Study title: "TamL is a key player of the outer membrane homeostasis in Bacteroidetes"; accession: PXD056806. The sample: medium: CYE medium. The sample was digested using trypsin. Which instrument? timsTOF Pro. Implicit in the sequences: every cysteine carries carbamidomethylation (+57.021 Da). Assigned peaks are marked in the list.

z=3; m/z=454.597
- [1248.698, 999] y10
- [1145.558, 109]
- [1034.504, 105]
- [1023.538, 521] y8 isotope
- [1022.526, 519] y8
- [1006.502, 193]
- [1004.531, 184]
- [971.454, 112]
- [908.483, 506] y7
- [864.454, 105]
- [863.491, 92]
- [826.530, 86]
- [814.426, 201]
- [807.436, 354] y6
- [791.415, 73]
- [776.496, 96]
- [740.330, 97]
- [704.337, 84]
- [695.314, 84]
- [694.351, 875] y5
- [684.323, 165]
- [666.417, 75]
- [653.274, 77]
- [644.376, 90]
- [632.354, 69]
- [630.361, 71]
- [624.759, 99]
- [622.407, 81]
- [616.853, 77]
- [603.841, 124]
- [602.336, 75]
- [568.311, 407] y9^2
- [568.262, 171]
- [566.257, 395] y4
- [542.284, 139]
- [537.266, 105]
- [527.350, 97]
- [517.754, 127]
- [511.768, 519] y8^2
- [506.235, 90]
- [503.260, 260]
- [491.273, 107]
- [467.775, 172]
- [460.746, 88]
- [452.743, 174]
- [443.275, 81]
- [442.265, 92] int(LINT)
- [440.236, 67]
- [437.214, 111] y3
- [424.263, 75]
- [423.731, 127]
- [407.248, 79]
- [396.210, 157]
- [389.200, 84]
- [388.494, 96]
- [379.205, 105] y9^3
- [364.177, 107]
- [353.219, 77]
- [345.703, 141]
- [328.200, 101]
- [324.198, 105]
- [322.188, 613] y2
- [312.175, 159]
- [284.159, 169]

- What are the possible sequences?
  1) ILINTLKEDFR (prob. 99%)